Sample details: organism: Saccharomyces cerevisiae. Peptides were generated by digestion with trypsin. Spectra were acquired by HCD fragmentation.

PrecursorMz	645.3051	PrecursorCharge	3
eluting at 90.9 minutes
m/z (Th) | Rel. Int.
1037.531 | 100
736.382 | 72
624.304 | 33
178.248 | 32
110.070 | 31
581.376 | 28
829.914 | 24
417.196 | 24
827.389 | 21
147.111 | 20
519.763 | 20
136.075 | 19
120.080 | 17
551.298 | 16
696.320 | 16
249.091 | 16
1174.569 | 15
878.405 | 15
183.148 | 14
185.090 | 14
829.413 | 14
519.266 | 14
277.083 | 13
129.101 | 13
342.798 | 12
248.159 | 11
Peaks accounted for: y8 = 1037.531, y12^2+ = 736.382, immonium H = 110.070, y14^2+ isotope = 829.914, y6 = 827.389, y1 = 147.111, immonium F = 120.080, b7-CH4SO = 696.320, a2 = 249.091, y9 = 1174.569, int PS = 185.090, y14^2+ = 829.413, y8^2+ = 519.266, b2 = 277.083, y1-H2O = 129.101
Best hit: M(+15.99)EADPSLHPLFEQFEK
Probability: 90%
PTMs: oxidation on M1
Bonds covered: 6 of 15
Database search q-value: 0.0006
Order not fixed by the main ion series: M1-E2, A3-D4, P5-L7, P9-L10, F11-E15